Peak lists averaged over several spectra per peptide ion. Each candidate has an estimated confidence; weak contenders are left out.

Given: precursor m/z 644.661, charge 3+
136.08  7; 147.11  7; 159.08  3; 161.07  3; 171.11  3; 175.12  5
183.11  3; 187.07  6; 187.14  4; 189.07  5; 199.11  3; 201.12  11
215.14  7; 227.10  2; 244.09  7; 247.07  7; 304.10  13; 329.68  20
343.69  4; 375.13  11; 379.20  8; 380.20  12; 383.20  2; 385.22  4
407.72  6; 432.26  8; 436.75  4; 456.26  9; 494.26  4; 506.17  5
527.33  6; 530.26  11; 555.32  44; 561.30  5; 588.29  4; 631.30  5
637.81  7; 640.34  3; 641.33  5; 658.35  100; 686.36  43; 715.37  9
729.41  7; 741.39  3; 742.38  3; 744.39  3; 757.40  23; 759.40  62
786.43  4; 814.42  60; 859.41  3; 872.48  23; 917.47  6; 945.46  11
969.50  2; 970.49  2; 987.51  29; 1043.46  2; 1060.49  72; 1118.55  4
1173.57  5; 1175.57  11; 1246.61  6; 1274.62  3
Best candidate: RVEAVMAGMDITPEREK
Confidence: secure, 99%
Calculated mass: 1930.9605 Da
Identified fragments: 147.11 -> y1 | 432.26 -> y3 | 561.30 -> y4 | 658.35 -> y5 | 329.68 -> y5 2+ | 759.40 -> y6 | 380.20 -> y6 2+ | 872.48 -> y7 | 436.75 -> y7 2+ | 987.51 -> y8 | 494.26 -> y8 2+ | 1118.55 -> y9 | 1175.57 -> y10 | 588.29 -> y10 2+ | 1246.61 -> y11 | 385.22 -> b3 | 456.26 -> b4 | 555.32 -> b5 | 686.36 -> b6 | 343.69 -> b6 2+ | 757.40 -> b7 | 379.20 -> b7 2+ | 814.42 -> b8 | 407.72 -> b8 2+ | 945.46 -> b9 | 1060.49 -> b10 | 1173.57 -> b11 | 1274.62 -> b12 | 637.81 -> b12 2+ | 640.34 -> y5-H2O | 641.33 -> y5-NH3 | 741.39 -> y6-H2O | 742.38 -> y6-NH3 | 969.50 -> y8-H2O | 970.49 -> y8-NH3 | 1043.46 -> b10-NH3 | 527.33 -> a5 | 729.41 -> a7 | 786.43 -> a8 | 917.47 -> a9 | 161.07 -> int(GM-CO) | 171.11 -> int(AV) | 187.14 -> int(IT-CO) | 189.07 -> int(GM) | 199.11 -> int(TP) | 215.14 -> int(IT) | 227.10 -> int(PE) | 247.07 -> int(MD) | 304.10 -> int(GMD) | 375.13 -> int(AGMD) | 383.20 -> int(PER)

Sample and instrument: Derived from Escherichia coli. Fragmentation: HCD.